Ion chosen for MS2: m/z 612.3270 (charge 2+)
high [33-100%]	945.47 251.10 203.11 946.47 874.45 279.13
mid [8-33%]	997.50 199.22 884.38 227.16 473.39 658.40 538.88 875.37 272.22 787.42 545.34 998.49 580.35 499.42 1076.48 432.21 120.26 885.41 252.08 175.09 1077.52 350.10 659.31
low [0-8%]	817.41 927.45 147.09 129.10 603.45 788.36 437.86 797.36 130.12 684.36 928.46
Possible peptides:
#1 FMASEIIREK | 0.99
Molecular formula: C54H90N14O16S | Monoisotopic mass: 1222.6380 Da | Matched intensity: 63% | Observed mass: 1222.639 Da
Interpreted peaks:
y1-H2O 129.10
y1 147.09
a2 251.10
b2 279.13
b3 350.10
y3 432.21
y7²⁺ 437.86
y8²⁺ 473.39
y9²⁺ 538.88
y4 545.34
p-H2O²⁺ 603.45
y5 658.40
y5 isotope 659.31
y6 787.42
y6 isotope 788.36
y7 874.45
y7 isotope 875.37
y8-H2O 927.45
y8 945.47
y8 isotope 946.47
y9 1076.48
b9 1077.52

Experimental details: Enzyme used for proteolysis: trypsin. Measured on Orbitrap Fusion (HCD). Fragments were measured at unit resolution, so match them within 0.5 m/z.